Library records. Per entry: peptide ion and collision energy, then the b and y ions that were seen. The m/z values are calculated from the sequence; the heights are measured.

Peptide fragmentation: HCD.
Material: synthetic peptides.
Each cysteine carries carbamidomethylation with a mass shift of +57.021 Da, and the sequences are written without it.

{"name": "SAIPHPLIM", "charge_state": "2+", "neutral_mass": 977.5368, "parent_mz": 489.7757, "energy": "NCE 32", "data": [[473.279, 1.00, "y4"], [707.391, 0.74, "y6"], [150.058, 0.58, "y1"], [159.076, 0.47, "b2"], [263.142, 0.43, "y2"], [716.409, 0.31, "b7"], [829.493, 0.20, "b8"], [506.272, 0.17, "b5"], [820.475, 0.14, "y7"], [610.338, 0.12, "y5"], [446.260, 0.10, "y8 2+"]]}

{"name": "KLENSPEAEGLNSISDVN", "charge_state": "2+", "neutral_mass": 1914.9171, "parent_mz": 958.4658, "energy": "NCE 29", "data": [[685.333, 1.00, "b13 2+"], [998.479, 0.65, "b9"], [232.129, 0.56, "y2"], [1168.584, 0.50, "b11"], [572.304, 0.43, "b5"], [869.436, 0.41, "b8"], [798.399, 0.39, "b7"], [133.061, 0.39, "y1"], [434.188, 0.37, "y4"], [1055.500, 0.28, "b10"], [1282.627, 0.26, "b12"], [842.905, 0.21, "b16 2+"], [641.817, 0.16, "b12 2+"], [485.272, 0.16, "b4"], [584.796, 0.15, "b11 2+"], [1369.659, 0.13, "b13"], [528.254, 0.12, "b10 2+"], [371.229, 0.12, "b3"], [785.391, 0.10, "b15 2+"], [741.875, 0.09, "b14 2+"], [547.272, 0.09, "y5"], [892.439, 0.08, "b17 2+"], [347.156, 0.08, "y3"], [634.304, 0.07, "y6"], [748.347, 0.07, "y7"], [242.186, 0.06, "b2"], [1482.743, 0.06, "b14"], [1344.628, 0.04, "y13"], [918.453, 0.03, "y9"], [861.431, 0.02, "y8"], [1118.532, 0.02, "y11"], [1047.495, 0.02, "y10"], [499.743, 0.01, "b9 2+"]]}

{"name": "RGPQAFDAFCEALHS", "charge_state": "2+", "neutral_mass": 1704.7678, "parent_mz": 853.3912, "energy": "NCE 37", "data": [[243.109, 1.00, "y2"], [772.374, 0.68, "b7"], [990.479, 0.47, "b9"], [843.411, 0.40, "b8"], [1350.590, 0.34, "b12"], [1279.552, 0.32, "b11"], [1463.674, 0.23, "b13"], [422.209, 0.15, "b8 2+"], [657.347, 0.10, "b6"], [1150.510, 0.09, "b10"], [510.278, 0.05, "b5"], [356.193, 0.05, "y3"], [495.743, 0.03, "b9 2+"], [427.230, 0.02, "y4"]]}

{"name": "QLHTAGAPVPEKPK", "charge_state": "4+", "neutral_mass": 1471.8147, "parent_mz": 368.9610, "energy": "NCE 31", "data": [[598.356, 1.00, "y5"], [244.166, 0.47, "y2"], [679.352, 0.36, "b7"], [299.682, 0.30, "y5 2+"], [340.180, 0.29, "b7 2+"], [608.315, 0.21, "b6"], [372.261, 0.18, "y3"], [501.303, 0.13, "y4"], [304.661, 0.10, "b6 2+"], [147.113, 0.08, "y1"], [551.288, 0.07, "b11 2+"], [551.294, 0.07, "b5"], [379.209, 0.05, "b3"], [388.706, 0.03, "b8 2+"], [697.424, 0.02, "y6"], [265.497, 0.02, "y7 3+"]]}

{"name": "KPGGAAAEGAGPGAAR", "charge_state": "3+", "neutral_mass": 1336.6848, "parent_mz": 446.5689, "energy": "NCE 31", "data": [[471.267, 1.00, "y5"], [236.137, 0.88, "y5 2+"], [528.289, 0.86, "y6"], [374.215, 0.74, "y4"], [739.373, 0.61, "b9"], [553.309, 0.39, "b7"], [264.648, 0.36, "y6 2+"], [656.347, 0.30, "y8"], [682.352, 0.22, "b8"], [482.272, 0.21, "b6"], [867.432, 0.18, "b11"], [175.119, 0.16, "y1"], [810.410, 0.15, "b10"], [599.326, 0.15, "y7"], [370.190, 0.12, "b9 2+"], [246.156, 0.07, "y2"], [341.680, 0.07, "b8 2+"], [317.193, 0.07, "y3"], [300.167, 0.05, "y7 2+"], [411.235, 0.05, "b5"], [511.257, 0.05, "b13 2+"], [226.155, 0.03, "b2"]]}

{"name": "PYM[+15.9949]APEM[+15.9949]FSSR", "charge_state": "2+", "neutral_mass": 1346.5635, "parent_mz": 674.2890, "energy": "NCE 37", "data": [[261.123, 1.00, "b2"], [408.159, 0.91, "b3"], [869.382, 0.84, "y7"], [940.419, 0.49, "y8"], [435.195, 0.24, "y7 2+"], [175.119, 0.18, "y1"], [496.251, 0.17, "y4"], [643.287, 0.17, "y5"], [479.196, 0.13, "b4"], [1087.455, 0.12, "y9"], [349.183, 0.12, "y3"], [262.151, 0.08, "y2"], [772.329, 0.06, "y6"], [470.713, 0.05, "y8 2+"], [1250.518, 0.04, "y10"], [544.231, 0.02, "y9 2+"]]}

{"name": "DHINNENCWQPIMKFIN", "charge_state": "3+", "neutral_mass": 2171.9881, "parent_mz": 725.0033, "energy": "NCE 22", "data": [[862.486, 1.00, "y7"], [656.262, 0.59, "b10 2+"], [964.433, 0.47, "b15 2+"], [133.061, 0.37, "y1"], [431.746, 0.31, "y7 2+"], [997.379, 0.28, "b8"], [592.233, 0.22, "b9 2+"], [1020.975, 0.19, "b16 2+"], [890.898, 0.18, "b14 2+"], [499.193, 0.17, "b8 2+"], [594.263, 0.17, "b5"], [723.306, 0.14, "b6"], [1311.517, 0.12, "b10"], [1183.458, 0.11, "b9"], [246.145, 0.10, "y2"], [521.308, 0.09, "y4"], [837.349, 0.09, "b7"], [704.789, 0.08, "b11 2+"], [652.349, 0.07, "y5"], [761.331, 0.07, "b12 2+"], [826.851, 0.06, "b13 2+"], [990.544, 0.06, "y8"]]}

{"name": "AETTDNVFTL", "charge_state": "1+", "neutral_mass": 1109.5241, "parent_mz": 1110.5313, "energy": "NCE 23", "data": [[731.321, 1.00, "b7"], [979.437, 0.64, "b9"], [878.389, 0.41, "b8"], [632.252, 0.12, "b6"], [518.209, 0.04, "b5"], [593.329, 0.03, "y5"], [809.404, 0.03, "y7"], [380.218, 0.02, "y3"], [708.356, 0.01, "y6"]]}

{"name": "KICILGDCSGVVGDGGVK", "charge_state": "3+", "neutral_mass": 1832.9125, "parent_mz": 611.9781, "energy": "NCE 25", "data": [[631.341, 1.00, "y7"], [532.273, 0.69, "y6"], [1104.518, 0.25, "b10"], [787.431, 0.25, "y9"], [874.463, 0.15, "y10"], [628.385, 0.13, "b5"], [1203.586, 0.13, "b11"], [800.433, 0.13, "b7"], [730.409, 0.13, "y8"], [316.174, 0.12, "y7 2+"], [515.301, 0.11, "b4"], [602.297, 0.08, "b11 2+"], [552.762, 0.06, "b10 2+"], [960.464, 0.06, "b8"], [360.224, 0.06, "y4"], [1047.496, 0.05, "b9"], [475.251, 0.04, "y5"], [517.750, 0.04, "y11 2+"], [365.708, 0.04, "y8 2+"], [400.720, 0.03, "b7 2+"], [685.407, 0.03, "b6"], [402.217, 0.03, "b3"], [651.831, 0.03, "b12 2+"], [660.317, 0.03, "y14 2+"], [480.736, 0.02, "b8 2+"], [147.113, 0.02, "y1"], [524.252, 0.02, "b9 2+"], [242.186, 0.01, "b2"], [1206.542, 0.01, "y13"], [437.735, 0.01, "y10 2+"], [314.696, 0.01, "b5 2+"], [603.775, 0.01, "y13 2+"], [394.219, 0.01, "y9 2+"], [1034.494, 0.01, "y11"], [716.859, 0.01, "y15 2+"], [575.264, 0.01, "y12 2+"], [303.203, 0.01, "y3"], [680.342, 0.01, "b13 2+"], [246.181, 0.01, "y2"], [794.877, 0.01, "b16 2+"]]}

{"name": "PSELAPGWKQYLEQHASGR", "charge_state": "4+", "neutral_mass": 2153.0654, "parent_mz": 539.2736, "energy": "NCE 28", "data": [[686.345, 1.00, "y18 3+"], [552.946, 0.74, "y14 3+"], [828.916, 0.68, "y14 2+"], [657.334, 0.46, "y17 3+"], [576.625, 0.37, "y15 3+"], [390.210, 0.27, "y4"], [614.320, 0.25, "y16 3+"], [527.268, 0.22, "y5"], [498.256, 0.19, "b5"], [530.762, 0.19, "y9 2+"], [185.092, 0.18, "b2"], [319.172, 0.18, "y3"], [594.791, 0.17, "y10 2+"], [264.138, 0.17, "y5 2+"], [658.839, 0.16, "y11 2+"], [864.434, 0.15, "y15 2+"], [314.135, 0.11, "b3"], [427.219, 0.10, "b4"], [588.962, 0.09, "b15 3+"], [328.167, 0.09, "y6 2+"], [439.562, 0.09, "y11 3+"], [655.327, 0.08, "y6"], [780.389, 0.07, "y13 2+"], [920.976, 0.07, "y16 2+"], [838.409, 0.06, "b8"], [652.330, 0.06, "b7"], [784.370, 0.06, "y7"], [449.230, 0.06, "y8 2+"], [751.879, 0.05, "y12 2+"], [612.641, 0.04, "b16 3+"], [629.317, 0.04, "b11 2+"], [501.588, 0.04, "y12 3+"], [814.409, 0.04, "b14 2+"], [897.454, 0.04, "y8"], [392.688, 0.03, "y7 2+"], [547.785, 0.03, "b10 2+"], [750.380, 0.03, "b13 2+"], [685.859, 0.03, "b12 2+"], [175.119, 0.03, "y1"], [1060.517, 0.02, "y9"], [1188.576, 0.02, "y10"], [232.140, 0.02, "y2"], [219.114, 0.02, "y6 3+"], [966.504, 0.01, "b9"], [520.595, 0.01, "y13 3+"]]}

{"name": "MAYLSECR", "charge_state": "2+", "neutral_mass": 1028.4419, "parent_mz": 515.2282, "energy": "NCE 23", "data": [[827.372, 1.00, "y6"], [551.224, 0.95, "y4"], [664.308, 0.66, "y5"], [366.148, 0.51, "b3"], [203.085, 0.51, "b2"], [898.409, 0.36, "y7"], [414.189, 0.35, "y6 2+"], [464.192, 0.14, "y3"], [479.232, 0.09, "b4"], [335.150, 0.07, "y2"], [449.708, 0.03, "y7 2+"], [566.264, 0.02, "b5"], [175.119, 0.02, "y1"], [332.658, 0.01, "y5 2+"]]}

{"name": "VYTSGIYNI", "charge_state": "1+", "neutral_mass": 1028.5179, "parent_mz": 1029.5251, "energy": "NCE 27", "data": [[621.324, 1.00, "b6"], [508.240, 0.82, "b5"], [784.388, 0.38, "b7"], [409.208, 0.36, "y3"], [898.430, 0.32, "b8"], [263.139, 0.31, "b2"], [767.393, 0.25, "y7"], [364.187, 0.16, "b3"], [666.346, 0.13, "y6"]]}

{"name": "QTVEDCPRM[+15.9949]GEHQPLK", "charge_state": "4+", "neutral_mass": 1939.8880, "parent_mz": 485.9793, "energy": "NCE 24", "data": [[538.245, 1.00, "y13 3+"], [495.231, 0.69, "y12 3+"], [571.268, 0.56, "y14 3+"], [456.889, 0.31, "y11 3+"], [742.343, 0.17, "y12 2+"], [806.864, 0.16, "y13 2+"], [604.814, 0.12, "y10 2+"], [147.113, 0.11, "y1"], [684.829, 0.09, "y11 2+"], [230.114, 0.08, "b2"], [357.250, 0.07, "y3"], [604.950, 0.06, "y15 3+"], [478.237, 0.06, "y8 2+"], [598.935, 0.06, "b15 3+"], [458.225, 0.03, "b4"], [311.687, 0.03, "y5 2+"], [403.545, 0.02, "y10 3+"], [856.398, 0.01, "y14 2+"]]}